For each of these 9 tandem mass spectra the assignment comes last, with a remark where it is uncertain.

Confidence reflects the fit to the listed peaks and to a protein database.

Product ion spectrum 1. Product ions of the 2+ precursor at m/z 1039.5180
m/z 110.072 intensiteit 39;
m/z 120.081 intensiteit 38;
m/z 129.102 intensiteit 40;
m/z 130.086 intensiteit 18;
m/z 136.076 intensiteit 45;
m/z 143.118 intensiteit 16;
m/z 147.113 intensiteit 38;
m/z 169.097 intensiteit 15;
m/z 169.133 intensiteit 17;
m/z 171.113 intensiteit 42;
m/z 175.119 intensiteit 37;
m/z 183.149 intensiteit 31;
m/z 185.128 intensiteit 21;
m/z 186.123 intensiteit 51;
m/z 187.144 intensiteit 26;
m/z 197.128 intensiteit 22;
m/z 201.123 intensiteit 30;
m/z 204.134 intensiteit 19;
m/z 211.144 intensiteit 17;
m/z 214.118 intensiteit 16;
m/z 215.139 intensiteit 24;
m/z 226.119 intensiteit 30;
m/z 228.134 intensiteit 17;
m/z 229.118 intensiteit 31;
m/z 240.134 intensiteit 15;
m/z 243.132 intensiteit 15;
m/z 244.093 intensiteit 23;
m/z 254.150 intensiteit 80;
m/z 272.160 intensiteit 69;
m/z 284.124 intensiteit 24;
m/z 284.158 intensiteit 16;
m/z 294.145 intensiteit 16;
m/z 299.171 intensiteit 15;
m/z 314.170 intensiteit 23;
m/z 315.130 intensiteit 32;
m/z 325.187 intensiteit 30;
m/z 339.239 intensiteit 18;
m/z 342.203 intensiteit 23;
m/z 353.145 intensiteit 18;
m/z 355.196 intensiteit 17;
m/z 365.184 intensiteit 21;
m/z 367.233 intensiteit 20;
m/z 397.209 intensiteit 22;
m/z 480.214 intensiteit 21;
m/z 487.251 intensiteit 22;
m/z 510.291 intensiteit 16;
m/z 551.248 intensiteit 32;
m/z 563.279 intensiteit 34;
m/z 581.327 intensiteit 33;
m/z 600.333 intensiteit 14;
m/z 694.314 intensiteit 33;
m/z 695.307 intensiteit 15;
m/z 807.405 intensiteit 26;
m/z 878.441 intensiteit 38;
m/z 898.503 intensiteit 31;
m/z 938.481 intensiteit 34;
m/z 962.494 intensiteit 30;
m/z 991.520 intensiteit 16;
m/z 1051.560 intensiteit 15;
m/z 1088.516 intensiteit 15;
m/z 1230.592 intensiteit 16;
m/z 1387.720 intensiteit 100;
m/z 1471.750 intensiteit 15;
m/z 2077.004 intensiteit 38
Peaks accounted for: 147.113 y(1) | 204.134 y(2) | 563.279 y(7) | 694.314 y(8) | 807.405 y(9) | 878.441 y(10) | 991.520 y(11) | 1387.720 y(15) | 214.118 b(2) | 129.102 y(1)-H2O | 130.086 y(1)-NH3 | 186.123 a(2) | 244.093 internal N(+0.98)GA | 284.124 internal PGE | 315.130 internal N(+0.98)GAA | 397.209 internal PGEL | 510.291 internal PGELL | 581.327 internal PGELLA | 136.076 imm(Y)
Best match: NVN(+0.98)GAAYPGELLAIMGSSGAGK, 0.85
Precursor mass error: +3.1 ppm | Measured neutral mass: 2077.021 Da

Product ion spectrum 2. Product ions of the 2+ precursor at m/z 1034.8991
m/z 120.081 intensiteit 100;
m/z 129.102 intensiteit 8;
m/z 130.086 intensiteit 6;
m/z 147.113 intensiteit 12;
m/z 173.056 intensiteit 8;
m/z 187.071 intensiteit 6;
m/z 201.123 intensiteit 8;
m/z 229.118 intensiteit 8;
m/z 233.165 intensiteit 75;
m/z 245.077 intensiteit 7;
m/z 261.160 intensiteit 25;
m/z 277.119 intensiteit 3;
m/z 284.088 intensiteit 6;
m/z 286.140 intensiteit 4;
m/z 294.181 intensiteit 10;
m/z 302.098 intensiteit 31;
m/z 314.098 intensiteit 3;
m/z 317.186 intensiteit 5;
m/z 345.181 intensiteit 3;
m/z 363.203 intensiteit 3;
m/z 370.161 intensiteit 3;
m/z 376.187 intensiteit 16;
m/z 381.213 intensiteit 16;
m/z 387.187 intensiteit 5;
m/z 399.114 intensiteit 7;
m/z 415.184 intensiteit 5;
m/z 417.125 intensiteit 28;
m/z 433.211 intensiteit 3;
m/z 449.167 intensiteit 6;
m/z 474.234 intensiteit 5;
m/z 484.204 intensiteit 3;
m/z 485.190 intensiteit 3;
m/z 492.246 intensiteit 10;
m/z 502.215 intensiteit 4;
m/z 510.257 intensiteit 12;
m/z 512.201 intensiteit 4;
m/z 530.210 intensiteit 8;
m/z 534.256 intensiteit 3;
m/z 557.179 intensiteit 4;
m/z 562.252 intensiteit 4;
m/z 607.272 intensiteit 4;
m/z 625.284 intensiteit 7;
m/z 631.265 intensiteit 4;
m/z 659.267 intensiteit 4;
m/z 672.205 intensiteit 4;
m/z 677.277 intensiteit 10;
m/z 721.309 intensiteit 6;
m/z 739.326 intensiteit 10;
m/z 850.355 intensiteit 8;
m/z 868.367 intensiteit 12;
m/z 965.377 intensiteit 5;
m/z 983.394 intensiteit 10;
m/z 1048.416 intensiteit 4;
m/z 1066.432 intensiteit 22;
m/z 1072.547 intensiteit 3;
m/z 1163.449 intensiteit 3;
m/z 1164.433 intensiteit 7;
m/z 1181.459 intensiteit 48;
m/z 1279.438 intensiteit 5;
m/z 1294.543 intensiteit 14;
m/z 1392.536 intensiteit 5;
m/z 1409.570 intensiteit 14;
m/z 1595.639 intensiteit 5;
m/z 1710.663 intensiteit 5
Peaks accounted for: 147.113 y(1) | 294.181 y(2) | 381.213 y(3) | 510.257 y(4) | 625.284 y(5) | 739.326 y(6) | 868.367 y(7) | 983.394 y(8) | 1279.438 y(10) | 261.160 b(2) | 376.187 b(3) | 433.211 b(4) | 562.252 b(5) | 677.277 b(6) | 129.102 y(1)-H2O | 130.086 y(1)-NH3 | 363.203 y(3)-H2O | 492.246 y(4)-H2O | 607.272 y(5)-H2O | 721.309 y(6)-H2O | 850.355 y(7)-H2O | 965.377 y(8)-H2O | 1066.432 y(9)-H3PO4 | 1181.459 y(10)-H3PO4 | 1294.543 y(11)-H3PO4 | 1409.570 y(12)-H3PO4 | 1595.639 y(14)-H3PO4 | 1710.663 y(15)-H3PO4 | 659.267 b(6)-H2O | 233.165 a(2) | 534.256 a(5) | 173.056 internal DG | 187.071 internal GE | 201.123 internal LD-CO | 229.118 internal LD | 245.077 internal ED | 284.088 internal DGE-H2O | 286.140 internal LDG | 302.098 internal DGE | 415.184 internal LDGE | 417.125 internal DGED | 120.081 imm(F)
Best match: FLDGEDIDT(+79.97)DENDESFK, 0.98
Precursor mass error: +0.1 ppm | Measured neutral mass: 2067.784 Da

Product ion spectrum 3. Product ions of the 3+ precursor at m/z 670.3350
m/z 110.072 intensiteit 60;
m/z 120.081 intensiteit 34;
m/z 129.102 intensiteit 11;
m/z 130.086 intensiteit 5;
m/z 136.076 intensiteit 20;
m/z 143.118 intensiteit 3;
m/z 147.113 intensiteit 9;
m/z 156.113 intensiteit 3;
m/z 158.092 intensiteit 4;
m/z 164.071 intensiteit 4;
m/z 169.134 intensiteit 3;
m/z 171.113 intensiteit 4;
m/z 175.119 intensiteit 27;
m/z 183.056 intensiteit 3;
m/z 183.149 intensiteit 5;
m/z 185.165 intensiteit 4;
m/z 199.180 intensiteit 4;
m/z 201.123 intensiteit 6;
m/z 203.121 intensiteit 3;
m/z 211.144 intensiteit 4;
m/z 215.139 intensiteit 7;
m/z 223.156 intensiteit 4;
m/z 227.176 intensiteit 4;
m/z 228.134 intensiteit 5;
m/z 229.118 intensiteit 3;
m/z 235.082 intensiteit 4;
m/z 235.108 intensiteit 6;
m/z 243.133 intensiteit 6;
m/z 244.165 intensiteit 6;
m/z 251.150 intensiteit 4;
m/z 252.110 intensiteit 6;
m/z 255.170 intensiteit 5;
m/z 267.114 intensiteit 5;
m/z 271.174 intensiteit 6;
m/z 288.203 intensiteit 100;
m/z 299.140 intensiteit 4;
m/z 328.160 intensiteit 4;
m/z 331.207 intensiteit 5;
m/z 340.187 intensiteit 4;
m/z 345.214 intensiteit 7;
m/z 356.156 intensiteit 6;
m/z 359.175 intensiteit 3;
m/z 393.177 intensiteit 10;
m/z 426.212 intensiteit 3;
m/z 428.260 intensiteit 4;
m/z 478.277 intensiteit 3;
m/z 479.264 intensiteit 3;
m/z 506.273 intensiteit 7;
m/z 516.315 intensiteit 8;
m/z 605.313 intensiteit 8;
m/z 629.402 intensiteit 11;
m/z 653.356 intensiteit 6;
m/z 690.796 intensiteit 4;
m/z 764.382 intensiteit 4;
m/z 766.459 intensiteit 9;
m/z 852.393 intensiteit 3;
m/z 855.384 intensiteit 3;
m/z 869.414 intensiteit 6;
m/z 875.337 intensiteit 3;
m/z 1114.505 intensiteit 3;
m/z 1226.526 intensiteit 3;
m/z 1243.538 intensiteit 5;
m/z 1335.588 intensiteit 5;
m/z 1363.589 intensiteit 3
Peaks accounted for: 175.119 y(1) | 288.203 y(2) | 516.315 y(4) | 629.402 y(5) | 766.459 y(6) | 255.170 b(2) | 506.273 b(4) | 869.414 b(7) | 1114.505 b(9) | 1243.538 b(10) | 690.796 b(11) 2+ | 158.092 y(1)-NH3 | 271.174 y(2)-NH3 | 852.393 b(7)-NH3 | 426.212 b(7)-H2O 2+ | 1226.526 b(10)-NH3 | 1363.589 b(11)-NH3 | 227.176 a(2) | 478.277 a(4) | 201.123 internal ID-CO | 223.156 internal HI-CO | 228.134 internal IN | 229.118 internal ID | 235.108 internal FS | 251.150 internal HI | 252.110 internal NH | 479.264 internal HIID | 110.072 imm(H) | 120.081 imm(F)
Best match: (+27.99)-IINHFSEMNEHIIDIR, 0.80
Measured neutral mass: 2007.983 Da

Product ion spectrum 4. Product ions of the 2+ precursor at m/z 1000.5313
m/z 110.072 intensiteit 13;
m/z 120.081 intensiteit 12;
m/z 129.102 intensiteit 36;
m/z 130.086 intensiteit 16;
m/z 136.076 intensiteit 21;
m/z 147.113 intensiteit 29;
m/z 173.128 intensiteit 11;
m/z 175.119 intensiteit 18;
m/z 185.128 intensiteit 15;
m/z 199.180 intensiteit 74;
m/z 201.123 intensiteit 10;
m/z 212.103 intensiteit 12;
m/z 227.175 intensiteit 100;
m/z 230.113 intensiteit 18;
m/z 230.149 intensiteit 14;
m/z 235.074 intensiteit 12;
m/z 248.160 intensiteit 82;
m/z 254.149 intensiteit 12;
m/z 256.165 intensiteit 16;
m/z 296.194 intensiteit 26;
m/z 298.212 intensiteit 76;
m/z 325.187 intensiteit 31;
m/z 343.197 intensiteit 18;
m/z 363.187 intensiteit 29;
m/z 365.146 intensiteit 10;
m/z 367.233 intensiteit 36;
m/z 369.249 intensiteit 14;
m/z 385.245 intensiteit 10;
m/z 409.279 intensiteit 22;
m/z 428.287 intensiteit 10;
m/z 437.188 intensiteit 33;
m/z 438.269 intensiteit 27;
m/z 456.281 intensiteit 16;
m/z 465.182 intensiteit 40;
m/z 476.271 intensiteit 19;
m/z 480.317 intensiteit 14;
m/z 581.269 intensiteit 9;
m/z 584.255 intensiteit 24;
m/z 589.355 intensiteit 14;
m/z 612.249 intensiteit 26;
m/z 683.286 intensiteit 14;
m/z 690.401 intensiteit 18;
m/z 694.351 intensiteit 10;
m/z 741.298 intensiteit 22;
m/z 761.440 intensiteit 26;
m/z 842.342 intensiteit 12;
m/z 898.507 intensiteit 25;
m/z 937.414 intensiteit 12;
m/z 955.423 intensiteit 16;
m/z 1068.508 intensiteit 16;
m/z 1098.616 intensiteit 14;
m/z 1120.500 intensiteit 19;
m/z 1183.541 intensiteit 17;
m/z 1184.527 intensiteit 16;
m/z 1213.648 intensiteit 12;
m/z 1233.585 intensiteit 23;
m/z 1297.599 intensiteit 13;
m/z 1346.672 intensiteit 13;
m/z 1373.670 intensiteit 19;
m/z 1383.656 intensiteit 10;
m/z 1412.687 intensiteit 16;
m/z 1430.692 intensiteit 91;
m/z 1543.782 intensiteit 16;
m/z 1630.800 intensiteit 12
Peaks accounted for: 147.113 y(1) | 248.160 y(2) | 363.187 y(3) | 476.271 y(4) | 589.355 y(5) | 690.401 y(6) | 761.440 y(7) | 898.507 y(8) | 1098.616 y(10) | 1213.648 y(11) | 1373.670 y(12) | 1430.692 y(13) | 1543.782 y(14) | 1630.800 y(15) | 227.175 b(2) | 298.212 b(3) | 369.249 b(4) | 456.281 b(5) | 129.102 y(1)-H2O | 130.086 y(1)-NH3 | 230.149 y(2)-H2O | 1412.687 y(13)-H2O | 438.269 b(5)-H2O | 199.180 a(2) | 428.287 a(5) | 173.128 internal SI-CO | 185.128 internal LA | 201.123 internal SI | 212.103 internal AAS-H2O | 230.113 internal AAS | 256.165 internal LAA | 343.197 internal LAAS | 110.072 imm(H)
Best match: LLAASIGC(+57.02)DVTHATLLDTK via the M+1 peak, 0.99
Measured neutral mass: 1999.048 Da (M+1 peak)

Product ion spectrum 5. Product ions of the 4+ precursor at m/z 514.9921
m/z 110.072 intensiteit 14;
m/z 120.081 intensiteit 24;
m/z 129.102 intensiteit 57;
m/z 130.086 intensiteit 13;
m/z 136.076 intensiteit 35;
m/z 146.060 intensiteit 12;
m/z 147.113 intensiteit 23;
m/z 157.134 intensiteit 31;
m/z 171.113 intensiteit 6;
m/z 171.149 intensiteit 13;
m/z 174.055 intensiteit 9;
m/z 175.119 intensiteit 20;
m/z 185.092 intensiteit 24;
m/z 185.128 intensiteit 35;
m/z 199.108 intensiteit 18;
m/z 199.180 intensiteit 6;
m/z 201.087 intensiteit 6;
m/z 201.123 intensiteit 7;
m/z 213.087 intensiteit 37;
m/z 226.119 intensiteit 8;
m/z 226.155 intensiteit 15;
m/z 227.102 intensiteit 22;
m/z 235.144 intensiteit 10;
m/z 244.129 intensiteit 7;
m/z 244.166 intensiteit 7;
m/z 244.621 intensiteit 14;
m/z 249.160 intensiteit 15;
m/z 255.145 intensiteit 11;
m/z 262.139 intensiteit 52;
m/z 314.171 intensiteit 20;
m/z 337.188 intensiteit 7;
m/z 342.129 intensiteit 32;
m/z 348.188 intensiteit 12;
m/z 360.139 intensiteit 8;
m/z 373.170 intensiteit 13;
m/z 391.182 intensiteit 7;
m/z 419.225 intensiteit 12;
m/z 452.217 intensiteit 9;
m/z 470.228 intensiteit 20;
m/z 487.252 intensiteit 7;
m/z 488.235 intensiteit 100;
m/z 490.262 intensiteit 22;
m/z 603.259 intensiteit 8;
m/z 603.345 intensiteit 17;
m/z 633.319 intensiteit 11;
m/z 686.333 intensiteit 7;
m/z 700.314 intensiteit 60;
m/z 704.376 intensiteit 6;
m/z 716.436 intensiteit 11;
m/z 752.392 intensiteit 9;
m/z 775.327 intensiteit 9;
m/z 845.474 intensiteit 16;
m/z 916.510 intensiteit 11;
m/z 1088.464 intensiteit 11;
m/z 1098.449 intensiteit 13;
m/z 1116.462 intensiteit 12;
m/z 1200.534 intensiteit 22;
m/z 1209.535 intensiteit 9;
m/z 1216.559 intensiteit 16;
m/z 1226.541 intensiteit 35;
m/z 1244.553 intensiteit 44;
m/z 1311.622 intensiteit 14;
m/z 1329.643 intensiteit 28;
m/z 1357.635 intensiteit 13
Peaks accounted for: 147.113 y(1) | 262.139 y(2) | 391.182 y(3) | 488.235 y(4) | 244.621 y(4) 2+ | 603.259 y(5) | 700.314 y(6) | 226.155 b(2) | 470.228 b(4) | 775.327 b(6) | 1244.553 b(10) | 1357.635 b(11) | 129.102 y(1)-H2O | 130.086 y(1)-NH3 | 244.129 y(2)-H2O | 373.170 y(3)-H2O | 337.188 b(3)-H2O | 452.217 b(4)-H2O | 227.102 b(4)-NH3 2+ | 1226.541 b(10)-H2O | 1216.559 a(10) | 1329.643 a(11) | 342.129 internal PED
Best match: KPEDW(+3.99)DDRPTIPDPEDK, 0.85
Precursor mass error: +0.4 ppm | Measured neutral mass: 2055.939 Da

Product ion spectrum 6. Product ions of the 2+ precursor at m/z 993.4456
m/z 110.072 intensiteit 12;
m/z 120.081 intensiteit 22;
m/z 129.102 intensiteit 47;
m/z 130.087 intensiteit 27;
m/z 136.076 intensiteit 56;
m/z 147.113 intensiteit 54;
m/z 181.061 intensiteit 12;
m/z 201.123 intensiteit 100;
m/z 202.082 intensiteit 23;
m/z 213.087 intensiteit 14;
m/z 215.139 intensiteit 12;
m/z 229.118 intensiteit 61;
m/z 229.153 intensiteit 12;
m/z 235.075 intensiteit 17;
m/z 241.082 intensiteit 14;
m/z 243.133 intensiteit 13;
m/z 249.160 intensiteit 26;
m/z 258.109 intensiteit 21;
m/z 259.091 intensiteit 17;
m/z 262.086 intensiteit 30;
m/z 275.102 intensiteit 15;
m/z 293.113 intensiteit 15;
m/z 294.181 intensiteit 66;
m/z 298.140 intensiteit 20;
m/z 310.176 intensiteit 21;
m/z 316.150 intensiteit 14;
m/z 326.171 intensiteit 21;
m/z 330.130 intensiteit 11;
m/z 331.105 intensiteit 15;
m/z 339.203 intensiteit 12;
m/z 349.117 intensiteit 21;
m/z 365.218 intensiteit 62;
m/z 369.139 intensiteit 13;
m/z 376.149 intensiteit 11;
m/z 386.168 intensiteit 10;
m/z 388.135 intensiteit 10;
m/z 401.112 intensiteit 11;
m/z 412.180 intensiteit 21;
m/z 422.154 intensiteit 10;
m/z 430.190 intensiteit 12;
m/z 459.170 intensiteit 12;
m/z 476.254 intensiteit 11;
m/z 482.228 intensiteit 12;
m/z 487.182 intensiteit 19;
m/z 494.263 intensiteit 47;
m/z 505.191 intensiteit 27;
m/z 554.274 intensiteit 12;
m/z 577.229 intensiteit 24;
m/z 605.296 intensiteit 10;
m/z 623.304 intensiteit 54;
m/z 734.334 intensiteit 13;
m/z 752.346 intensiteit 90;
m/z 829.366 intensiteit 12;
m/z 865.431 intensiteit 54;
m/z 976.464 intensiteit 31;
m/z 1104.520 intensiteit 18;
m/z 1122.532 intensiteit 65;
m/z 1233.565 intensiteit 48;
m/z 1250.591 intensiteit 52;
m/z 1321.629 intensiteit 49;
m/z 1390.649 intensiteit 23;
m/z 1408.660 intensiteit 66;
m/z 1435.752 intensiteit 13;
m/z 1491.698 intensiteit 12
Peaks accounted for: 147.113 y(1) | 294.181 y(2) | 365.218 y(3) | 494.263 y(4) | 623.304 y(5) | 752.346 y(6) | 865.431 y(7) | 1122.532 y(9) | 1250.591 y(10) | 1321.629 y(11) | 1408.660 y(12) | 229.118 b(2) | 316.150 b(3) | 430.190 b(4) | 577.229 b(5) | 129.102 y(1)-H2O | 130.087 y(1)-NH3 | 476.254 y(4)-H2O | 605.296 y(5)-H2O | 734.334 y(6)-H2O | 976.464 y(8)-NH3 | 1104.520 y(9)-H2O | 1390.649 y(12)-H2O | 1491.698 y(13)-CH4SO | 298.140 b(3)-H2O | 412.180 b(4)-H2O | 201.123 a(2) | 202.082 internal SN | 215.139 internal IE-CO | 235.075 internal M(+15.99)S | 241.082 internal EE-H2O | 243.133 internal IE | 258.109 internal QE | 259.091 internal EE | 262.086 internal NM(+15.99) | 330.130 internal EEA | 331.105 internal SNM(+15.99)-H2O | 349.117 internal SNM(+15.99) | 386.168 internal QEQ | 388.135 internal EEE | 459.170 internal EEEA | 120.081 imm(F)
Best match: DLSNM(+15.99)SAQEQIEEEAFK via the M+1 peak, 0.99
Measured neutral mass: 1984.877 Da (M+1 peak)

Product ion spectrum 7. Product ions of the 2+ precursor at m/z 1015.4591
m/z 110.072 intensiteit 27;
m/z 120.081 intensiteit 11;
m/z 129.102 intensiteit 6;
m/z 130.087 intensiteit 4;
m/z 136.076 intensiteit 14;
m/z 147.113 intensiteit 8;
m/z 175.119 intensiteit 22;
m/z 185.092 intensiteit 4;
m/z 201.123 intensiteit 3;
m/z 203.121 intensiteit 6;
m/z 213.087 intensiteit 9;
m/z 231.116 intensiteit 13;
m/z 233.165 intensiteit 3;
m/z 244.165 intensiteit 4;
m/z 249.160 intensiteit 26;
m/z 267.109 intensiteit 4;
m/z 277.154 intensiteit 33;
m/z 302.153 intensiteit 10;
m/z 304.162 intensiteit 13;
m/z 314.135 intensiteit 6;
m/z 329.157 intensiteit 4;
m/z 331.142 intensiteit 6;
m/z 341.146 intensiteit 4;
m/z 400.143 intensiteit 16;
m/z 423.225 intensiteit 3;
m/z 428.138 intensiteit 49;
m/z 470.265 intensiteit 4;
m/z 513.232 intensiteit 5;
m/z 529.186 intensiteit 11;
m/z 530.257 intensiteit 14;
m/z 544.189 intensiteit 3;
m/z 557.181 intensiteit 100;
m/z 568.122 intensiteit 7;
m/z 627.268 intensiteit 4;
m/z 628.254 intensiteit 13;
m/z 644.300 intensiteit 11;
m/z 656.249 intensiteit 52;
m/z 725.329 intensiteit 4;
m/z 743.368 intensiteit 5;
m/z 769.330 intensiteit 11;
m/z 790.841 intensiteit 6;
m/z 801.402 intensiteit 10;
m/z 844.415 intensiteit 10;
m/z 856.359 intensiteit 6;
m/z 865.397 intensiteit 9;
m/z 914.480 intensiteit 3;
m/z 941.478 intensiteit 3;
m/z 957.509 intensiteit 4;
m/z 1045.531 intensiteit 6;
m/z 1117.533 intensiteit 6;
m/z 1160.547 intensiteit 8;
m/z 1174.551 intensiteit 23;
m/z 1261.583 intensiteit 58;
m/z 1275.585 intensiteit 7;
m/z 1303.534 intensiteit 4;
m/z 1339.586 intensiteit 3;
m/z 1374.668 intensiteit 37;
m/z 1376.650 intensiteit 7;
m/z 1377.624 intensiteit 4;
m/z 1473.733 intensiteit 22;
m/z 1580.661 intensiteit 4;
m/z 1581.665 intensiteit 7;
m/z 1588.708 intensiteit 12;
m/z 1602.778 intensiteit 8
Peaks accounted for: 175.119 y(1) | 304.162 y(2) | 530.257 y(4) | 644.300 y(5) | 743.368 y(6) | 844.415 y(7) | 1117.533 y(9) | 1174.551 y(10) | 1261.583 y(11) | 1374.668 y(12) | 1473.733 y(13) | 1602.778 y(14) | 428.138 b(3) | 557.181 b(4) | 656.249 b(5) | 769.330 b(6) | 856.359 b(7) | 513.232 y(4)-NH3 | 627.268 y(5)-NH3 | 790.841 b(14)-NH3 2+ | 400.143 a(3) | 529.186 a(4) | 628.254 a(5) | 201.123 internal IS | 267.109 internal HE | 331.142 internal GC(+57.02)L | 341.146 internal NPE | 110.072 imm(H) | 120.081 imm(F)
Best match: C(+39.99)FHEVISGC(+57.02)LTVNPEER, 0.70
Measured neutral mass: 2028.904 Da

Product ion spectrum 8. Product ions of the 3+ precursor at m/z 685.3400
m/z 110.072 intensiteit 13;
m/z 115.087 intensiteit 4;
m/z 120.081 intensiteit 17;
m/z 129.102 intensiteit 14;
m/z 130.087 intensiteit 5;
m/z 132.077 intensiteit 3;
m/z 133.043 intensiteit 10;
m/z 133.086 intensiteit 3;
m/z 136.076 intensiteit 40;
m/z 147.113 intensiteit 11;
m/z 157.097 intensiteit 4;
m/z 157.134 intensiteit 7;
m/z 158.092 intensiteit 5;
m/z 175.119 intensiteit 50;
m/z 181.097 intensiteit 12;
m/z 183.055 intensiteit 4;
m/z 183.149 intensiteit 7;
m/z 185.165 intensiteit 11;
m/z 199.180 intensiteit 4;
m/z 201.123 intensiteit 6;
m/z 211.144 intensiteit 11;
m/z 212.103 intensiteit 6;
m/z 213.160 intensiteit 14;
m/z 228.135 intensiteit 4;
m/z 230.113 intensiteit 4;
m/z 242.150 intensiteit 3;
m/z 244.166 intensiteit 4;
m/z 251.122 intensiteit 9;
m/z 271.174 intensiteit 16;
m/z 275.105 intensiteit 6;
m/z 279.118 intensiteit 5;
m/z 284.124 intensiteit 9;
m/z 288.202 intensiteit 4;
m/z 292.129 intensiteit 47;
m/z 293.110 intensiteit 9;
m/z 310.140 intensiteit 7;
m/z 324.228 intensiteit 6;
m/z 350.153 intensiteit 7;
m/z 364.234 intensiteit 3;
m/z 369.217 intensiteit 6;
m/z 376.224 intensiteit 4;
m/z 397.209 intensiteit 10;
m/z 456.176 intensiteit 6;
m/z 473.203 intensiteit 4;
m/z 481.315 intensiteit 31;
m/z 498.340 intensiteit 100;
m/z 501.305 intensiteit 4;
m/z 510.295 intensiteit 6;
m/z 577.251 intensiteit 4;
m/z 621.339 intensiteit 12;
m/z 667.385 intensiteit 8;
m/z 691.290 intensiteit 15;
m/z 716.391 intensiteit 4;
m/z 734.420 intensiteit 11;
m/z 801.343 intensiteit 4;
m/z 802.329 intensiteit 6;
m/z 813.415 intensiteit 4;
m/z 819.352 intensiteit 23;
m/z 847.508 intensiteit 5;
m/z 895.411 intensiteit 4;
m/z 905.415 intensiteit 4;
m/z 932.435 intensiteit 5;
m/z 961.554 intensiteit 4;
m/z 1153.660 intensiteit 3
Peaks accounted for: 175.119 y(1) | 577.251 y(4) | 691.290 y(5) | 819.352 y(6) | 932.435 y(7) | 364.234 b(3) | 621.339 b(5) | 734.420 b(6) | 847.508 b(7) | 961.554 b(8) | 158.092 y(1)-NH3 | 802.329 y(6)-NH3 | 905.415 y(14)-NH3 2+ | 199.180 a(2) | 110.072 imm(H) | 133.043 imm(C(cam))
Best match: IIHQELLNC(+57.02)IQNC(+57.02)QNR via the M+1 peak, 0.99
Measured neutral mass: 2052.998 Da (M+1 peak)

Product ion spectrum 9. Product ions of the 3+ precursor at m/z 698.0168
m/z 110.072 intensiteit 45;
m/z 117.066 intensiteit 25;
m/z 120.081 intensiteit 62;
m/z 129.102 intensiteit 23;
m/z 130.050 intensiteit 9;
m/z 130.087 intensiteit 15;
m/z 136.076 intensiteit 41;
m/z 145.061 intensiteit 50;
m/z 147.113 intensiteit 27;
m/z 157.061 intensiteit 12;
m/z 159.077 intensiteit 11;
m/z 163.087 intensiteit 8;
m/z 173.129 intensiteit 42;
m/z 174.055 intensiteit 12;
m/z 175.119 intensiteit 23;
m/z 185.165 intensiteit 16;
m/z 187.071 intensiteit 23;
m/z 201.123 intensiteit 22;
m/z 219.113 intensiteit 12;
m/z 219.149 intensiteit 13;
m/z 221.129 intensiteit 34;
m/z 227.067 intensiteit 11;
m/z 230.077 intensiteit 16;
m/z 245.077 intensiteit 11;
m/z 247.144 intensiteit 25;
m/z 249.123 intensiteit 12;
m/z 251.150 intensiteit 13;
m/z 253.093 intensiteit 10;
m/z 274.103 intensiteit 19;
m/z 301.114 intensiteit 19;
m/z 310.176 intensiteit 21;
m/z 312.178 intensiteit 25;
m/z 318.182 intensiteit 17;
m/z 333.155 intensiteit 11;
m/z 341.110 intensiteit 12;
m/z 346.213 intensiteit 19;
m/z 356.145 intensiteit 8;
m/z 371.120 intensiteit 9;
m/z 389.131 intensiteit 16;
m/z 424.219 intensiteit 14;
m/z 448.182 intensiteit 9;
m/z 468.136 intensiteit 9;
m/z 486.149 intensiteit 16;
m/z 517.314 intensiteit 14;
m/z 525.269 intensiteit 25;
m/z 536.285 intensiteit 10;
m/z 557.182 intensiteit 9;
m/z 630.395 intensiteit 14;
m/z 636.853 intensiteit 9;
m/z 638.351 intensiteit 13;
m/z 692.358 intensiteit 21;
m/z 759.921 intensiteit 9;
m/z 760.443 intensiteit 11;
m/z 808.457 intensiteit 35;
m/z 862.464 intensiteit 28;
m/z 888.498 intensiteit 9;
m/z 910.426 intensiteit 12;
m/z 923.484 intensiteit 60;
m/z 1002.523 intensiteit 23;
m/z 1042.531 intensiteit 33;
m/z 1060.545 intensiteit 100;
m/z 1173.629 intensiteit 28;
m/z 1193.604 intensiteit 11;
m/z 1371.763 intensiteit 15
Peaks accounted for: 147.113 y(1) | 310.176 y(2) | 424.219 y(3) | 525.269 y(4) | 638.351 y(5) | 808.457 y(7) | 923.484 y(8) | 1060.545 y(9) | 1173.629 y(10) | 636.853 y(11) 2+ | 1371.763 y(12) | 759.921 y(13) 2+ | 145.061 b(2) | 274.103 b(3) | 389.131 b(4) | 129.102 y(1)-H2O | 130.087 y(1)-NH3 | 1042.531 y(9)-H2O | 371.120 b(4)-H2O | 486.149 b(5)-NH3 | 557.182 b(6)-NH3 | 117.066 a(2) | 159.077 internal GE-CO | 187.071 internal GE | 219.113 internal AF | 219.149 internal FV-CO | 227.067 internal ED-H2O | 230.077 internal DN | 245.077 internal ED | 247.144 internal FV | 251.150 internal IH | 253.093 internal HN(+0.98) | 301.114 internal DNA | 318.182 internal AFV | 333.155 internal NAF | 346.213 internal FVV | 448.182 internal DNAF | 110.072 imm(H) | 120.081 imm(F) | 136.076 imm(Y)
Best match: SGEDNAFVVIHN(+0.98)GIITNYK, 0.99
Precursor mass error: +0.6 ppm | Measured neutral mass: 2091.029 Da

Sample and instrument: Species listed for the study: Spodoptera frugiperda and Trichoplusia ni. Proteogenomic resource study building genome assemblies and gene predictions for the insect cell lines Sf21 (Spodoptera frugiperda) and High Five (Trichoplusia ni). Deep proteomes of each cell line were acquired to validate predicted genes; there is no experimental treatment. Digestion of the proteins employed trypsin. Fragments with a clear isotope pattern were recalculated as singly charged ions.